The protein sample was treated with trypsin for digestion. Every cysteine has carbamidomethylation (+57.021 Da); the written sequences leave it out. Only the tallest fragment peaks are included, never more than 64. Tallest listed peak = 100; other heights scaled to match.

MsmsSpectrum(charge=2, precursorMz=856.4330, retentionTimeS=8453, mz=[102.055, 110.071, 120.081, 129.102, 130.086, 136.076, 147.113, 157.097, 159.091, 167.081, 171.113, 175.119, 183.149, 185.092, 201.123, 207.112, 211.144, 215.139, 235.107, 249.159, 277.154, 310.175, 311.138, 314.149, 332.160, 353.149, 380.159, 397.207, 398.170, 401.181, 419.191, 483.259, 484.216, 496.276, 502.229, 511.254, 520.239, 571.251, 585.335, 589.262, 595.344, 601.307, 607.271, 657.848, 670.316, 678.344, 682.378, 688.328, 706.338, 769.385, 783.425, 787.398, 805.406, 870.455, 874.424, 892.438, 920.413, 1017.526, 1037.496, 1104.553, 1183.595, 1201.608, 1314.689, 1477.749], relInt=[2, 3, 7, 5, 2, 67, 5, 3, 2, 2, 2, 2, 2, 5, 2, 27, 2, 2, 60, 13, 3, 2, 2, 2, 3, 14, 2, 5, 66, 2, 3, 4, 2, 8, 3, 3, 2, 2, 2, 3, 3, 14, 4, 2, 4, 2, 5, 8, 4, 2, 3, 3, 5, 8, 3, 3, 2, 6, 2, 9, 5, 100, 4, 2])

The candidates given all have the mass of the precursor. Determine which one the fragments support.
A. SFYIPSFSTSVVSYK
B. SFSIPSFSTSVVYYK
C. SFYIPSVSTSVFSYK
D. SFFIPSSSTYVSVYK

A, that is, SFYIPSFSTSVVSYK.

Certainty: very strong
Explained peaks: 120.08 = immonium F, 129.10 = y1-H2O, 130.09 = y1-NH3, 136.08 = immonium Y, 147.11 = y1, 157.10 = internal PS-CO, 167.08 = internal PS-H2O, 183.15 = internal IP-CO, 185.09 = internal PS, 207.11 = a2, 211.14 = internal IP, 235.11 = b2, 249.16 = internal YI-CO, 277.15 = internal YI, 310.18 = y2, 311.14 = internal FY, 314.15 = internal PSF-H2O, 332.16 = internal PSF, 380.16 = b3-H2O, 397.21 = y3, 398.17 = b3, 419.19 = internal PSFS, 483.26 = a4, 496.28 = y4, 511.25 = b4, 520.24 = internal PSFST, 595.34 = y5, 601.31 = y11++, 607.27 = internal PSFSTS, 657.85 = y12++, 682.38 = y6, 783.43 = y7, 870.46 = y8, 1017.53 = y9, 1104.55 = y10, 1183.60 = y11-H2O, 1201.61 = y11, 1314.69 = y12, 1477.75 = y13